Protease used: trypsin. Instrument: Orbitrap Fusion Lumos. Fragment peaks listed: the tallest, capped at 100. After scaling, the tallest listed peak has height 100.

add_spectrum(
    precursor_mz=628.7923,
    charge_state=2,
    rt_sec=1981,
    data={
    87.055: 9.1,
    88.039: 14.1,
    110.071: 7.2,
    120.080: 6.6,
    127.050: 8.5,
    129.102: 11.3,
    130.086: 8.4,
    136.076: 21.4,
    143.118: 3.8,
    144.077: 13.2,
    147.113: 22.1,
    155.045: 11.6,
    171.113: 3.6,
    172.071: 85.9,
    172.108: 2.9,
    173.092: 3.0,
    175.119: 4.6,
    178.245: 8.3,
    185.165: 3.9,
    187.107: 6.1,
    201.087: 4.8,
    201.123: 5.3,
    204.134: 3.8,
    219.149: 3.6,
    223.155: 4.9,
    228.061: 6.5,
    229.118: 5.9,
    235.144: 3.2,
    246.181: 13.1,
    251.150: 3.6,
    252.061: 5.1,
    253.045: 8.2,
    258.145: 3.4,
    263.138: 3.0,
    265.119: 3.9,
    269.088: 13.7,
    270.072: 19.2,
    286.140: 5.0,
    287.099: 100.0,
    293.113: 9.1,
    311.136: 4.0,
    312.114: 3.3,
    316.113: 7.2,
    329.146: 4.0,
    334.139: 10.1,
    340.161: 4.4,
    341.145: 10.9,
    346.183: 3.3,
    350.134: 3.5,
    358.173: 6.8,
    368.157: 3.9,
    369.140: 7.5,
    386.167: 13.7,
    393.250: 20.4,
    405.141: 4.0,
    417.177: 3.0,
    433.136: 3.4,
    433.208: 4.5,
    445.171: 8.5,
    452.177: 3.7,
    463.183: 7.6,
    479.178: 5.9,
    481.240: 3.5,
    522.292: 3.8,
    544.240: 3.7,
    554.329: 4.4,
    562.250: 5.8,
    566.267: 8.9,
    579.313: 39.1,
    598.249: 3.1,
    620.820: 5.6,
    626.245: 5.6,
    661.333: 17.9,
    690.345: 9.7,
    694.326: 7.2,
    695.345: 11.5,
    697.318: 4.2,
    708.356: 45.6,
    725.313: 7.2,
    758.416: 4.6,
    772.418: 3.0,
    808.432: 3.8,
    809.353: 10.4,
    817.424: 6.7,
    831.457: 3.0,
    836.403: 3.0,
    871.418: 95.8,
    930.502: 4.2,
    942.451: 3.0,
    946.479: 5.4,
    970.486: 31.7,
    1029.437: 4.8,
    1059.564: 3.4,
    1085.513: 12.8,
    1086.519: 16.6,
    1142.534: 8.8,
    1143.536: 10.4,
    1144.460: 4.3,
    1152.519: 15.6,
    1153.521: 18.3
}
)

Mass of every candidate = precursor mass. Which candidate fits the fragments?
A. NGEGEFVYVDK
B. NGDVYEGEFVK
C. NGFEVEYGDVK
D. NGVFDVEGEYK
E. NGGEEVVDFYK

Option B.

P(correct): 99%
Interpreted peaks: 287.099 [b3], 871.418 [y7], 172.071 [b2], 708.356 [y6], 579.313 [y5], 970.486 [y8], 147.113 [y1], 136.076 [immonium Y], 393.250 [y3], 270.072 [b3-NH3], 1086.519 [y9 M+1], 88.039 [immonium D], 269.088 [b3-H2O], 386.167 [b4], 144.077 [a2], 246.181 [y2], 1085.513 [y9], 155.045 [b2-NH3], 129.102 [y1-H2O], 1143.536 [y10 M+1], 334.139 [internal GEF], 690.345 [y6-H2O], 87.055 [a1], 293.113 [internal YE], 1142.534 [y10], 130.086 [y1-NH3], 463.183 [internal EGEF], 369.140 [b4-NH3], 316.113 [internal EGE], 358.173 [a4], 120.080 [immonium F], 479.178 [internal YEGE], 433.208 [internal GEFV], 265.119 [internal YE-CO], 368.157 [b4-H2O], 522.292 [y4], 350.134 [internal YEG], 235.144 [internal VY-CO], 263.138 [internal VY]